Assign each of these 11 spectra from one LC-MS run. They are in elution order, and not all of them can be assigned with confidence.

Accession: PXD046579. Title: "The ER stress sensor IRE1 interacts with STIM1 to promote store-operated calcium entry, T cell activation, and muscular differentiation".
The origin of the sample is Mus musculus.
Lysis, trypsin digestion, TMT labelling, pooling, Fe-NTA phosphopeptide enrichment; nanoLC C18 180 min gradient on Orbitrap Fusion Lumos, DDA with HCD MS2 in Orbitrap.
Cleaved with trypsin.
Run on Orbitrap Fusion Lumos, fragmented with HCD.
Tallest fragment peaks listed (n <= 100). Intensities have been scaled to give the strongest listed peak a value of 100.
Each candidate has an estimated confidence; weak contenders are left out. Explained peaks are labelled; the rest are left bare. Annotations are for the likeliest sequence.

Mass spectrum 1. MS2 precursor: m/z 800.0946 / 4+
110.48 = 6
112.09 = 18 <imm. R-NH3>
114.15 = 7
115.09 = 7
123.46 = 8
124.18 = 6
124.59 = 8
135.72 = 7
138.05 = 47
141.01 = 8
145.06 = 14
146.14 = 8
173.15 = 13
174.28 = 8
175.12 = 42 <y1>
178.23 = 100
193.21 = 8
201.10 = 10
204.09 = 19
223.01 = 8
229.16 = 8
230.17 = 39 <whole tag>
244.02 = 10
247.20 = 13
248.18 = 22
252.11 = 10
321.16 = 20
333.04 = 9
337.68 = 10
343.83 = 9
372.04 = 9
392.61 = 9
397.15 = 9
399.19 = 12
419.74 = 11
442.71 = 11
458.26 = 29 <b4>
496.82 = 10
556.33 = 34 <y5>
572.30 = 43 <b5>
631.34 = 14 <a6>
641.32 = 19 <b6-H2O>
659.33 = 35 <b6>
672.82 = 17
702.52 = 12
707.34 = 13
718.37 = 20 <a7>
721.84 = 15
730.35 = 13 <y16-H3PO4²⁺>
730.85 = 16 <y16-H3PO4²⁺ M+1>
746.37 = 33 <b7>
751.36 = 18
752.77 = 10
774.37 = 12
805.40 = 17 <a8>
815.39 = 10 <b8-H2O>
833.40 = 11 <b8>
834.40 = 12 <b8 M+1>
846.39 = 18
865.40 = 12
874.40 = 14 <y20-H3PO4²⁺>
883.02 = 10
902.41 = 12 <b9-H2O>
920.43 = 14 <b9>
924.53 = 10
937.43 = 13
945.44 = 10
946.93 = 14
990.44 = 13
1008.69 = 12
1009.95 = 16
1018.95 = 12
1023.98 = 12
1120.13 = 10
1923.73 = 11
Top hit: (+229.16)-GGGGNSSSSGSGSGSGSGSPSTGSSGSSSS(+79.97)PGARR
Assignment confidence: 25%
Lower-ranked matches: (+229.16)-GGGGNSSSSGSGSGSGSGSPS(+79.97)TGSSGSSSSPGARR - 15%; (+229.16)-GGGGNSSSSGSGSGSGSGSPSTGS(+79.97)SGSSSSPGARR - 10%; (+229.16)-GGGGNSSSSGSGSGSGSGSPSTGSS(+79.97)GSSSSPGARR - 5%; anything else - 45%
The doubt is over which residue is modified.

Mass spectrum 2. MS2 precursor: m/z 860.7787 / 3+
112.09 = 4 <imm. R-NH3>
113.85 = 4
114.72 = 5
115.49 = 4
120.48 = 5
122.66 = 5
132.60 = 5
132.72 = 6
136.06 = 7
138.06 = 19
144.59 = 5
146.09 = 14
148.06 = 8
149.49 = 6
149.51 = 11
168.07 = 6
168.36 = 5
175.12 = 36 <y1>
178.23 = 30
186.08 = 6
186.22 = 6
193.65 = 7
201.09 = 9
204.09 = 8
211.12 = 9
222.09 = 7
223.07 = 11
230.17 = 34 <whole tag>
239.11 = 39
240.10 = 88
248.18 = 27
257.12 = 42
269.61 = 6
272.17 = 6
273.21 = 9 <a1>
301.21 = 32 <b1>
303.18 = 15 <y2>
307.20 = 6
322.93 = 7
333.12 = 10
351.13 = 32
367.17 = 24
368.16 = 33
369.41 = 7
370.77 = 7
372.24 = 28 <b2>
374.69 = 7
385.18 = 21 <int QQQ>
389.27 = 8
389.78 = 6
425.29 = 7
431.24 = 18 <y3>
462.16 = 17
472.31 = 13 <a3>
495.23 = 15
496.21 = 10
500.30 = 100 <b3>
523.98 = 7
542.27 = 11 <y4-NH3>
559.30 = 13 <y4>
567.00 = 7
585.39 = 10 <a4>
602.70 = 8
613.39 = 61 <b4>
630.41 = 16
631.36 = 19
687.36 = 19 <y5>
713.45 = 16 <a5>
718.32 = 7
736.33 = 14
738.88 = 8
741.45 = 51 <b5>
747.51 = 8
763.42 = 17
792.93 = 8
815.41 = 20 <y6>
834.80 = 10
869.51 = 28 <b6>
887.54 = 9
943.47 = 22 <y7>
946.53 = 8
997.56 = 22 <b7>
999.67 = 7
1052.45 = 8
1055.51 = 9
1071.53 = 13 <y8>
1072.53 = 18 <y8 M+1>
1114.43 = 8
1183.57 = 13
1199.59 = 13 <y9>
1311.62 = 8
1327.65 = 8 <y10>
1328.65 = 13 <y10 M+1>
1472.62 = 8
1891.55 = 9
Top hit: (+229.16)-AAQLQQQQQQQQQQQQQQR
Assignment confidence: 99%
Mods: a TMT 6/10/11-plex tag on the N-terminus | Protein's organism: Mus musculus

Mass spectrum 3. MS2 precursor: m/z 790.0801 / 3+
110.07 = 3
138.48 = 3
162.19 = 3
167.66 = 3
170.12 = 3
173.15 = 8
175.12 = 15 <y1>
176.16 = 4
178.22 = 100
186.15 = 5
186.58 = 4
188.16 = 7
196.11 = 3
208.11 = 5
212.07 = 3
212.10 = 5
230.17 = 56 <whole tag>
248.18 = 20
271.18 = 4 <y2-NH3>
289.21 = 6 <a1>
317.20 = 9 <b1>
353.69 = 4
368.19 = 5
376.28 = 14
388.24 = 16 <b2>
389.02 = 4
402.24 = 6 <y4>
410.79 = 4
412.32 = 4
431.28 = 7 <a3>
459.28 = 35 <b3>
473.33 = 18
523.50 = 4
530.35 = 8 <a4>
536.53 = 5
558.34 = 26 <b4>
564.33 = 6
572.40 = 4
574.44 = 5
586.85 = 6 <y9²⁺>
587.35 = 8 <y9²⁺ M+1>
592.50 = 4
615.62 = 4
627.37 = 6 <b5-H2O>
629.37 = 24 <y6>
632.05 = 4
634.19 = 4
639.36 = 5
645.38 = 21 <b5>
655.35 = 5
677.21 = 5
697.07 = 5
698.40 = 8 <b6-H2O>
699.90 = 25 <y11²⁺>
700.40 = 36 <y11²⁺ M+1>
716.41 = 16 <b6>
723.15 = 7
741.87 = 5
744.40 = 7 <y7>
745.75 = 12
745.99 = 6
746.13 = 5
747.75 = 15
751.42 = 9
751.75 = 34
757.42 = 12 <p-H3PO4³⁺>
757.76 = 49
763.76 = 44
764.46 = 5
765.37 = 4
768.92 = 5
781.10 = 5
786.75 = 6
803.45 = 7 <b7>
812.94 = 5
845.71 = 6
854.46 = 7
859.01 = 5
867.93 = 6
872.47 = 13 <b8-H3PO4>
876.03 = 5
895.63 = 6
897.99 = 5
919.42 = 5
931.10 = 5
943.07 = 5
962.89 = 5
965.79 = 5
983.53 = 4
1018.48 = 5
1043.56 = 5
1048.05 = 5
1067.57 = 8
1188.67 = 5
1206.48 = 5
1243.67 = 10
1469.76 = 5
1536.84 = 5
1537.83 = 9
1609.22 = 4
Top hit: (+229.16)-SAAVSASS(+79.97)PEAK(+229.16)DLNGGLR
Assignment confidence: 98%
Mods: a TMT 6/10/11-plex tag on the N-terminus, phosphorylation on S8 and a TMT 6/10/11-plex tag on K12 | Protein's organism: Mus musculus

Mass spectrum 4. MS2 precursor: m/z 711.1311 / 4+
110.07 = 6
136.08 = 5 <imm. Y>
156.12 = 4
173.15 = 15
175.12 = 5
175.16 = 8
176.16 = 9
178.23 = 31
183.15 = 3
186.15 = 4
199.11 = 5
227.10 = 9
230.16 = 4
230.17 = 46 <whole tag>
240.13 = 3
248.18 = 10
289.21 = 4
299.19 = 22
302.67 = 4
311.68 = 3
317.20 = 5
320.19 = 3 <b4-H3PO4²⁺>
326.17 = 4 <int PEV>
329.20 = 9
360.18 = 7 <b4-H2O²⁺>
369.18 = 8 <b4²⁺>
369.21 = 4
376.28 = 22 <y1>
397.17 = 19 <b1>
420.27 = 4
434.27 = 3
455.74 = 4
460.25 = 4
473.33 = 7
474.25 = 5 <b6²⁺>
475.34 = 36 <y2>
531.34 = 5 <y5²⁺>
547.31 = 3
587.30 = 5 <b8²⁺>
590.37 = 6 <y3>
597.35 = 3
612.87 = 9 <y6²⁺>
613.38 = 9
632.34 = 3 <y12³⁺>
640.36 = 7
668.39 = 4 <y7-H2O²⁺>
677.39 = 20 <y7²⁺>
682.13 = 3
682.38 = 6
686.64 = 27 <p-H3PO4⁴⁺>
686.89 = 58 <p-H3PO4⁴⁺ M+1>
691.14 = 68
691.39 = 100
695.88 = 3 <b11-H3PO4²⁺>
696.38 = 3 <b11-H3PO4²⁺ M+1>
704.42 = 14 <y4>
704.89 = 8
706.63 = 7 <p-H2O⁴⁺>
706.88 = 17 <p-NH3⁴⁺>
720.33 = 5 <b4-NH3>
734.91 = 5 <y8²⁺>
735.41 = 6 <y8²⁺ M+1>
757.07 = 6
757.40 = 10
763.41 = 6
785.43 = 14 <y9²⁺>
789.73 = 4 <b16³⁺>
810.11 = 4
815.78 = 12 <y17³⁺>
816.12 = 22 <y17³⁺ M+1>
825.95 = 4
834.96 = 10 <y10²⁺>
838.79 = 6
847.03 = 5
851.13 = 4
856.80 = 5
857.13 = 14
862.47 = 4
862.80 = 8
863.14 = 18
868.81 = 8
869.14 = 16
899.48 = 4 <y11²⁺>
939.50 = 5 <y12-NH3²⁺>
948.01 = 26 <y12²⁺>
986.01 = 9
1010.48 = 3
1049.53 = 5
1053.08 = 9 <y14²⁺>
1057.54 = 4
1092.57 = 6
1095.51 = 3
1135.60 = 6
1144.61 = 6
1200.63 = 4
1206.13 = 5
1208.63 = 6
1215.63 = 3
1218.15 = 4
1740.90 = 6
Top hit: (+229.16)-S(+79.97)PSRPLPEVTDEYK(+229.16)NDVK(+229.16)
Assignment confidence: 90%
Lower-ranked matches: (+229.16)-SPS(+79.97)RPLPEVTDEYK(+229.16)NDVK(+229.16) - 10%
The doubt is over which residue is modified.
Mods: a TMT 6/10/11-plex tag on the N-terminus, phosphorylation on S1, a TMT 6/10/11-plex tag on K14 and a TMT 6/10/11-plex tag on K18 | Protein's organism: Mus musculus

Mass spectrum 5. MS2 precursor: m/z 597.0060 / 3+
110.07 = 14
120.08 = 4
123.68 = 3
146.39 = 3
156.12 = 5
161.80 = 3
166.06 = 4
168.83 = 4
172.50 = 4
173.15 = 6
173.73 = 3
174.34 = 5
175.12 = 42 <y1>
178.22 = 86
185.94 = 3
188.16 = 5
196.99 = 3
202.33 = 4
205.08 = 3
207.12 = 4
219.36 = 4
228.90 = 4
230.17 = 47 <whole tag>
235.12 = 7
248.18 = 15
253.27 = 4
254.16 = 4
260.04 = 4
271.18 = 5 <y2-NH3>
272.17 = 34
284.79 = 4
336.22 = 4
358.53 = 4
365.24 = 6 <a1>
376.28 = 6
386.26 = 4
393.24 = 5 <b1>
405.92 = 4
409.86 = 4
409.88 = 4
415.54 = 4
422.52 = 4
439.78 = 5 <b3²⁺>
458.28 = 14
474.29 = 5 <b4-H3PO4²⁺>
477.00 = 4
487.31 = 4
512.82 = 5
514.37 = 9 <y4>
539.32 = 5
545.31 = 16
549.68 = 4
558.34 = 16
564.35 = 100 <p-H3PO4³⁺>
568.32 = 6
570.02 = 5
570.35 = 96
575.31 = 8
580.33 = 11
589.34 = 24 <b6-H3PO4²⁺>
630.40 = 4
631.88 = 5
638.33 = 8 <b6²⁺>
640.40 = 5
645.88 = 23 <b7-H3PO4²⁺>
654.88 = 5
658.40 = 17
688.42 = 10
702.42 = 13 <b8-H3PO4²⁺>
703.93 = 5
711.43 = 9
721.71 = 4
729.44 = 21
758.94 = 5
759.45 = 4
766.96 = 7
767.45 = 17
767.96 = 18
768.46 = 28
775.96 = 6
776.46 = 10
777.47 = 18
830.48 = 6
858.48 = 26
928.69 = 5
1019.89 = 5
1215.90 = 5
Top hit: (+229.16)-YQK(+229.16)S(+79.97)TELLIR
Assignment confidence: 85%
Lower-ranked matches: (+229.16)-YQK(+229.16)ST(+79.97)ELLIR - 15%
The doubt is over which residue is modified.
Mods: a TMT 6/10/11-plex tag on the N-terminus, a TMT 6/10/11-plex tag on K3 and phosphorylation on S4

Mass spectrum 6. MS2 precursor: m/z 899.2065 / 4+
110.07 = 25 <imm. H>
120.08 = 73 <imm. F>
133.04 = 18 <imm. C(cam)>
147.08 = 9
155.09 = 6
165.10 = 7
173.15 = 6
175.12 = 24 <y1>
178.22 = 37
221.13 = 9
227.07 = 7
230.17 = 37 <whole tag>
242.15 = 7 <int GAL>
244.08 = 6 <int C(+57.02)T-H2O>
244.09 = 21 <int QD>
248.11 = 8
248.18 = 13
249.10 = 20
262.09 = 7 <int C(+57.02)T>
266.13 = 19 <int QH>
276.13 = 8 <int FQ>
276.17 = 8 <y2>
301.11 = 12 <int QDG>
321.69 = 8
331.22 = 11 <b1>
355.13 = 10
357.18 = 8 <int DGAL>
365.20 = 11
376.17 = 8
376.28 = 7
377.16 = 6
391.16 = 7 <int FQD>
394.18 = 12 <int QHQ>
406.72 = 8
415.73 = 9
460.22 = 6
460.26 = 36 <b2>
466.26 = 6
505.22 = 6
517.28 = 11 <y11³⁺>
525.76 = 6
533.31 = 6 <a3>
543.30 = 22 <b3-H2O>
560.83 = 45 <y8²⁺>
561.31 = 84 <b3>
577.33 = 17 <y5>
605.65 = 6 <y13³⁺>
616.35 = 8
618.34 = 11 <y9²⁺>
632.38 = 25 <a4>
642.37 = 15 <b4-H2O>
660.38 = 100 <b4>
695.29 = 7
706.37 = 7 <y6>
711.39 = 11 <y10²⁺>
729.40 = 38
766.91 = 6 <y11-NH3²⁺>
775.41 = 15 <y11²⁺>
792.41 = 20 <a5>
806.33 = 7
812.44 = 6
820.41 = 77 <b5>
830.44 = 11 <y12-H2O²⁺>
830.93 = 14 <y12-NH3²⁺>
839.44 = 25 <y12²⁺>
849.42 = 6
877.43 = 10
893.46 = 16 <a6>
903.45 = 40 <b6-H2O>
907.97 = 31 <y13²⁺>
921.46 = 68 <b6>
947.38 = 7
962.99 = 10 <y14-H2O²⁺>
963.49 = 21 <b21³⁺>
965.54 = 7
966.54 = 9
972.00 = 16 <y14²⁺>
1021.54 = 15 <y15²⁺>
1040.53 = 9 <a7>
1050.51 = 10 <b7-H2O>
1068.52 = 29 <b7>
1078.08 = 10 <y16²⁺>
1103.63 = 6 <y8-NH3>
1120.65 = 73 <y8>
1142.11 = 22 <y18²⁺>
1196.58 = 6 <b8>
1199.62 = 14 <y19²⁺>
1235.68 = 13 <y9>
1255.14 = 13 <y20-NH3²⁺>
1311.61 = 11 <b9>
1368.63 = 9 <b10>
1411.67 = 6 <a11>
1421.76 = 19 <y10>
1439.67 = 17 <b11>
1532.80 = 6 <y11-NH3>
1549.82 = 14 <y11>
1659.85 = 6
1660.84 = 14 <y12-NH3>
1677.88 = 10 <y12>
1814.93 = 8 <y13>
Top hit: (+229.16)-TETVC(+57.02)TFQDGALVQHQQWDGK(+229.16)ESTITR
Assignment confidence: 99%
Mods: a TMT 6/10/11-plex tag on the N-terminus, carbamidomethylation on C5 and a TMT 6/10/11-plex tag on K21 | Protein's organism: Mus musculus

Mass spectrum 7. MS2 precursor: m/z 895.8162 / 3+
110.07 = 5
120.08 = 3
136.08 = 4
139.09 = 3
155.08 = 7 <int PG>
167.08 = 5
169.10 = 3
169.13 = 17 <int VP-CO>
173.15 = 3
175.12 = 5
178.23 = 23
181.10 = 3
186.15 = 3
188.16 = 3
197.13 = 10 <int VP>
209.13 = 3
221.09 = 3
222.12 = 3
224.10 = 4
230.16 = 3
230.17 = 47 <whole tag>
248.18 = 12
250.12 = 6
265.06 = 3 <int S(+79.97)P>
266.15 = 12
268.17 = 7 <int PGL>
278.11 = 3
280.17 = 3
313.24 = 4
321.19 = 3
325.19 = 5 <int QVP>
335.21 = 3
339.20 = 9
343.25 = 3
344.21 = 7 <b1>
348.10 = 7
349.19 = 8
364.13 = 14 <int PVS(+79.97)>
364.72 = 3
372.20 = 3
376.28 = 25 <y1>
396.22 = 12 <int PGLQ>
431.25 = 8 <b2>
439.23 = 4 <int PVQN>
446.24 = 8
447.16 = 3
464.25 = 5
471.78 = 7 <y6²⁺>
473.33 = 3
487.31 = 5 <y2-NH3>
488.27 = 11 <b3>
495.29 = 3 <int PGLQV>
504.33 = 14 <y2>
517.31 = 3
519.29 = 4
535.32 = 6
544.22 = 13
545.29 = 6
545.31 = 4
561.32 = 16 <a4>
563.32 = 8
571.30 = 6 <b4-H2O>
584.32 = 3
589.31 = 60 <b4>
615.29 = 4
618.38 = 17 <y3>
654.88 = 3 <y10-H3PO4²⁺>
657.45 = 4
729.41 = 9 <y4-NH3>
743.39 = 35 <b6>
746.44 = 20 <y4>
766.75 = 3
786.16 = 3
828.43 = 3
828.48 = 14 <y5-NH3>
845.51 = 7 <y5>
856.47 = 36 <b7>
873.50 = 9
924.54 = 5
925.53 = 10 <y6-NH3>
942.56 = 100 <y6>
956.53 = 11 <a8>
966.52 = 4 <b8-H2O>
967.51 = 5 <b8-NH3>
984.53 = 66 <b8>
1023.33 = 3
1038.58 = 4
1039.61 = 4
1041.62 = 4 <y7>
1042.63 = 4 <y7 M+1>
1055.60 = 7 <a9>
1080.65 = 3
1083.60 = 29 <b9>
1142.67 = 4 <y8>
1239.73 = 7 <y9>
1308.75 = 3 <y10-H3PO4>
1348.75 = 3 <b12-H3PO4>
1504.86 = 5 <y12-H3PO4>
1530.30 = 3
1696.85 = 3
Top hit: (+229.16)-NSGTPGLQVPVS(+79.97)PTVPVQNQK(+229.16)
Assignment confidence: 99%
Mods: a TMT 6/10/11-plex tag on the N-terminus, phosphorylation on S12 and a TMT 6/10/11-plex tag on K21 | Protein's organism: Mus musculus

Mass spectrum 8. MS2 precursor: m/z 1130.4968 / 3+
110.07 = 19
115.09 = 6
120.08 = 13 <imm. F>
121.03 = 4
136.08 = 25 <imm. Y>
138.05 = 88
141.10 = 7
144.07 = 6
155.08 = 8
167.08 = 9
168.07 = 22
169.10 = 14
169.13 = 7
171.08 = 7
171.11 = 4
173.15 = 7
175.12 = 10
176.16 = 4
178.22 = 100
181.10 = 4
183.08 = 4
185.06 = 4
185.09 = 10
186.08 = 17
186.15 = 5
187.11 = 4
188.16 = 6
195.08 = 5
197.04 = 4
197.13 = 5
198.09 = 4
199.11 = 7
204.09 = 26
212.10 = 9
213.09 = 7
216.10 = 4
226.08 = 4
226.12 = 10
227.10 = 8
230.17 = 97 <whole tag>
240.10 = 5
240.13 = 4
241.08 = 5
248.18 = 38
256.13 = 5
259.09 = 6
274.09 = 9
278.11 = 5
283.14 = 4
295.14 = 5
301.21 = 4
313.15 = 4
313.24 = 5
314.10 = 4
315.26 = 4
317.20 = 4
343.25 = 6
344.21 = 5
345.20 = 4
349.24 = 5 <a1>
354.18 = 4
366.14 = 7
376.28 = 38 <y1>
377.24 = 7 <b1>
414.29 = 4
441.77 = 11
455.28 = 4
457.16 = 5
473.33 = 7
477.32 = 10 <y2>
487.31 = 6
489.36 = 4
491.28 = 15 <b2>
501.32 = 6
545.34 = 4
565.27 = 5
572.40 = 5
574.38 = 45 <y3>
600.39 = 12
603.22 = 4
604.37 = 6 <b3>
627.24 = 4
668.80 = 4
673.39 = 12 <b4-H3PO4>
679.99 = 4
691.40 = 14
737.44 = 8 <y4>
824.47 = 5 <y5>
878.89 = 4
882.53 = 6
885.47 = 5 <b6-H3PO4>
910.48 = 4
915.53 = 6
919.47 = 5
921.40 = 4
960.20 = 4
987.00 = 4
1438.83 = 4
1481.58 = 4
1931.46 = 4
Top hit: (+229.16)-FNIS(+79.97)PDEDSSSYSSNSDFNYSYPTK(+229.16)
Assignment confidence: 30%
Lower-ranked matches: (+229.16)-FNISPDEDS(+79.97)SSYSSNSDFNYSYPTK(+229.16) - 15%; (+229.16)-FNISPDEDSS(+79.97)SYSSNSDFNYSYPTK(+229.16) - 10%; (+229.16)-FNISPDEDSSSYSSNSDFNY(+79.97)SYPTK(+229.16) - 5%; anything else - 40%
The doubt is over which residue is modified.

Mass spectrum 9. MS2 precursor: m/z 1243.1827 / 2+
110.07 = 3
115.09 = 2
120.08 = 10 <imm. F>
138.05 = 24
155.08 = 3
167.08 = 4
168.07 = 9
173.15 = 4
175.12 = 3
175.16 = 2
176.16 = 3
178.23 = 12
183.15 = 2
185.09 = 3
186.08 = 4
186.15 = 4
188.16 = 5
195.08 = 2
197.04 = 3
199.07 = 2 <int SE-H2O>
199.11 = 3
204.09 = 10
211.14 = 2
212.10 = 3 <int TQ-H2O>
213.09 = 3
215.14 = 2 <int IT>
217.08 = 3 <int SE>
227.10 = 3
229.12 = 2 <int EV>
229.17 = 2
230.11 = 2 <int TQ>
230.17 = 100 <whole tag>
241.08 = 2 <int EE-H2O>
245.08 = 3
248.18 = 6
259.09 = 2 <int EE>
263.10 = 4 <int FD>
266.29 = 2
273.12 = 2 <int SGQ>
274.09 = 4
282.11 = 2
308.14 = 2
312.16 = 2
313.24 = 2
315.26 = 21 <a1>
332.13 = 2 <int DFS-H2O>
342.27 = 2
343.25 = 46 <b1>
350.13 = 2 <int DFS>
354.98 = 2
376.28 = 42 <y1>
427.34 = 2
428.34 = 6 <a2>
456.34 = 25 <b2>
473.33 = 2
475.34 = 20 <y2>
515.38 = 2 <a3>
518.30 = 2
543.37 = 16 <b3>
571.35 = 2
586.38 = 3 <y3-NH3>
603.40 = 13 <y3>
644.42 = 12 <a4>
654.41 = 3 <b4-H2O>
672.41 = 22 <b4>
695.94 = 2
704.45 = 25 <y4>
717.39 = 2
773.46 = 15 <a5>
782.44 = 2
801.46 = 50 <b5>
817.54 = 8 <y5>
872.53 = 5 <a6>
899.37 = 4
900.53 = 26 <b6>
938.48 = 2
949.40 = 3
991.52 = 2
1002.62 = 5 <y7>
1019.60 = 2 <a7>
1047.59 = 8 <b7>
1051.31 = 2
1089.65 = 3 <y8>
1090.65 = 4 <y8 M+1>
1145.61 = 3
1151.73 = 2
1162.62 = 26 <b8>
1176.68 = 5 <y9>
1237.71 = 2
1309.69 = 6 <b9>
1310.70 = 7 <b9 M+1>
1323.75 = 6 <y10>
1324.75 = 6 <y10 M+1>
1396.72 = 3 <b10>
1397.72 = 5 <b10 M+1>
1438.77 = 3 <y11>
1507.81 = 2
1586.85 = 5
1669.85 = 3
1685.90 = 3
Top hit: (+229.16)-LLSEEVFDFSSGQITQVK(+229.16)
Assignment confidence: 99%
Mods: a TMT 6/10/11-plex tag on the N-terminus and a TMT 6/10/11-plex tag on K18 | Protein's organism: Mus musculus

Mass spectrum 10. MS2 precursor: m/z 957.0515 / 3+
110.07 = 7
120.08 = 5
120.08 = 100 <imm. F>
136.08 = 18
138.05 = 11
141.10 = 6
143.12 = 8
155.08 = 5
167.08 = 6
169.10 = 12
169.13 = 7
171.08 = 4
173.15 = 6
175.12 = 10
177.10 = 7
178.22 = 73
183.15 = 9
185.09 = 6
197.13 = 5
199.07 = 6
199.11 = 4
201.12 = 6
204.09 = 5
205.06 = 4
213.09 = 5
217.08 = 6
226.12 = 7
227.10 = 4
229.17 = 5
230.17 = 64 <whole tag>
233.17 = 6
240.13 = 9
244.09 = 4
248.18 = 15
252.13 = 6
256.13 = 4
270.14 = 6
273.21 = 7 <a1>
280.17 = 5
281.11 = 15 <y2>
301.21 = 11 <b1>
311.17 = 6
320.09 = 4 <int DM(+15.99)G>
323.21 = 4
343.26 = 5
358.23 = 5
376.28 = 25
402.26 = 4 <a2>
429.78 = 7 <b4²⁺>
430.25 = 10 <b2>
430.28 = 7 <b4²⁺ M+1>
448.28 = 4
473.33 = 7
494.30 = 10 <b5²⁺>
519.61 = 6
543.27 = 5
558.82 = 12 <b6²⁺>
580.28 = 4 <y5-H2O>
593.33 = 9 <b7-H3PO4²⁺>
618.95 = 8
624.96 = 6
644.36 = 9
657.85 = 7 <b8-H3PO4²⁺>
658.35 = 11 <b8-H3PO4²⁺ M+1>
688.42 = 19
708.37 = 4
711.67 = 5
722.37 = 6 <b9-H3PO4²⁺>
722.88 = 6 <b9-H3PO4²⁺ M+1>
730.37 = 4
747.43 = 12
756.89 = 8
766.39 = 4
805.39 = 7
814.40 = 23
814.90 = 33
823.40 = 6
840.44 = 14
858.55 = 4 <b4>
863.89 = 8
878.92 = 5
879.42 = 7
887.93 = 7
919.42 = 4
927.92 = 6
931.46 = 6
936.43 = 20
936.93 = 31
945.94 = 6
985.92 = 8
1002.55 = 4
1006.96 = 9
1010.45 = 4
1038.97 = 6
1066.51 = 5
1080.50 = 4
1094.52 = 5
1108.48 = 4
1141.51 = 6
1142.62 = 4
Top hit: (+229.16)-AEAK(+229.16)EES(+79.97)EES(+79.97)DEDM(+15.99)GFGLFD
Assignment confidence: 99%
Mods: a TMT 6/10/11-plex tag on the N-terminus, a TMT 6/10/11-plex tag on K4, phosphorylation on S7, phosphorylation on S10 and oxidation on M14 | Protein's organism: Mus musculus

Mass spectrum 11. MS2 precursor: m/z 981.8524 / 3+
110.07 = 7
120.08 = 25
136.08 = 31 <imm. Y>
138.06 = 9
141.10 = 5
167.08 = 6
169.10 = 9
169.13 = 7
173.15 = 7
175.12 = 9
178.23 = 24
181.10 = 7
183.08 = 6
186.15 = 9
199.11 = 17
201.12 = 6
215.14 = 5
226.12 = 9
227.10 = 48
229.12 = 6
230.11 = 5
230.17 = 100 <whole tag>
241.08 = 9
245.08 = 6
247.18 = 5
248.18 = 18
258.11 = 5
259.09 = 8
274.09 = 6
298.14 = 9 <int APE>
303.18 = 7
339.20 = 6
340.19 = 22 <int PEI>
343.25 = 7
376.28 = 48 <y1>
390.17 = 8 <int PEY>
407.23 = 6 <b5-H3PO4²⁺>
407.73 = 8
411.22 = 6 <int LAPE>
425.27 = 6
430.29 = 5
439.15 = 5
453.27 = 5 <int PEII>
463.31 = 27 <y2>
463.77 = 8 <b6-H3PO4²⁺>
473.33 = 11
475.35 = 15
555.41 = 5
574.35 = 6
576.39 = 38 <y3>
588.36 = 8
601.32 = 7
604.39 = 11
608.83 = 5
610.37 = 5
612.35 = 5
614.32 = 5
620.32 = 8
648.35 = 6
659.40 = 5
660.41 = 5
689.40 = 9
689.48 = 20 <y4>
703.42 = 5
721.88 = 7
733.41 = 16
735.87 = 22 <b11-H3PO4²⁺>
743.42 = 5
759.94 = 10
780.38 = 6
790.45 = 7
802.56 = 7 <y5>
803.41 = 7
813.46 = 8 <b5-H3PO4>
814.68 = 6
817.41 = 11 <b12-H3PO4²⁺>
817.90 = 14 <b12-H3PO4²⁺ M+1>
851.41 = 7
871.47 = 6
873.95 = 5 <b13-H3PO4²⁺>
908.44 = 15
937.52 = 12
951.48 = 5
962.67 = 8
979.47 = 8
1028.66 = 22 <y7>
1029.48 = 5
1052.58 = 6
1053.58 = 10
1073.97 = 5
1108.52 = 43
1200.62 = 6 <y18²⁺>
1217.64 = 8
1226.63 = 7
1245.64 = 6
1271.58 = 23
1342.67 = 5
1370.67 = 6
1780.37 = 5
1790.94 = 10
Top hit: (+229.16)-GRTWT(+79.97)LC(+57.02)GTPEYLAPEIILSK(+229.16)
Assignment confidence: 80%
Lower-ranked matches: (+229.16)-GRT(+79.97)WTLC(+57.02)GTPEYLAPEIILSK(+229.16) - 15%
The doubt is over which residue is modified.